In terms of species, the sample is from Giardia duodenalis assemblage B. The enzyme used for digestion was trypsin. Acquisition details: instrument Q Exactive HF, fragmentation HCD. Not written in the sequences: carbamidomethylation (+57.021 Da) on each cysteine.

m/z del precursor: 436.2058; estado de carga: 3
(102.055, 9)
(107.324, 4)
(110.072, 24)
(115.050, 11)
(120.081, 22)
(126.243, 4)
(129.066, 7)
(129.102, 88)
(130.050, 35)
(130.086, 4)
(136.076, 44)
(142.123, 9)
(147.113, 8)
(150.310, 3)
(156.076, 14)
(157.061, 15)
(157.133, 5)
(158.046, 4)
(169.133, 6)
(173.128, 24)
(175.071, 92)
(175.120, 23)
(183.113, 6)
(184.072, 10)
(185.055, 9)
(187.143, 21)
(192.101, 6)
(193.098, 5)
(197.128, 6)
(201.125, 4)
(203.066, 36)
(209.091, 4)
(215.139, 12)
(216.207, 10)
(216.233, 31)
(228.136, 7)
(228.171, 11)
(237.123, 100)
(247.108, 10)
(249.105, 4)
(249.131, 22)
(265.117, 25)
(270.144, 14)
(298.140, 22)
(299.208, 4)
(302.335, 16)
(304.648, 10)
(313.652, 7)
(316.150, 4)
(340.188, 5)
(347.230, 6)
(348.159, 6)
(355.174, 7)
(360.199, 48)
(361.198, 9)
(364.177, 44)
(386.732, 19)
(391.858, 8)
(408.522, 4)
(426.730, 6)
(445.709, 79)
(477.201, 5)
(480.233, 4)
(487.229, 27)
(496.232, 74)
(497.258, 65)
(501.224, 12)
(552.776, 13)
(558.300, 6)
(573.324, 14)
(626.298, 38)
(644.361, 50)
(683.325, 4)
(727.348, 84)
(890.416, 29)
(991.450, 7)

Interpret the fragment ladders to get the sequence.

The precursor ion (m/z 436.2058, charge 3+) has a neutral mass of 1305.596 Da.

In the y series, reading runs from the C-terminus and begins at water plus a proton (19.018):
y1 175.120: +156.102 = R
y3 360.199: +185.079 = maybe A + N, or G + Q; order not shown
y4 497.258: +137.059 = H
y5 626.298: +129.040 = E
y6 727.348: +101.050 = T
y7 890.416: +163.068 = Y
y8 991.450: +101.034 = T
From the end of the y ladder to the whole peptide (MH+): 315.15 = a gap, left open

b series, N-terminal residue first, counted from a proton (1.007):
b2 203.066: +202.059 = maybe A + M, or D + S; order not shown
b3 316.150: +113.084 = L/I

That gives {202.059}LTYTEH{185.079}R; these steps do not settle the rest. I and L are not distinguished.

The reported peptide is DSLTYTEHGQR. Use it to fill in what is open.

DS accounts for the 202.059 gap (calc. 202.059).
GQ accounts for the 185.079 gap (calc. 185.080).
Calculated mass 1305.595 Da; observed 1305.596 Da.

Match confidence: almost certain, 99%
Assigned peaks:
* 237.123 = TY-CO internal
* 175.071 = a2
* 727.348 = y6
* 445.709 = y7^2
* 496.232 = y8^2
* 497.258 = y4
* 360.199 = y3
* 364.177 = y6^2
* 136.076 = Imm-Y
* 626.298 = y5
* 203.066 = b2
* 890.416 = y7
* 487.229 = y8-H2O^2
* 265.117 = TY internal
* 110.072 = Imm-H
* 175.120 = y1
* 298.140 = b3-H2O
* 249.131 = y4^2
* 187.143 = LT-CO internal
* 552.776 = y9^2
* 215.139 = LT internal
* 247.108 = TY-H2O internal
* 304.648 = y5-H2O^2
* 102.055 = Imm-E
* 185.055 = b2-H2O
* 313.652 = y5^2
* 991.450 = y8
* 355.174 = y6-H2O^2
* 197.128 = LT-H2O internal
* 316.150 = b3
* 480.233 = y4-NH3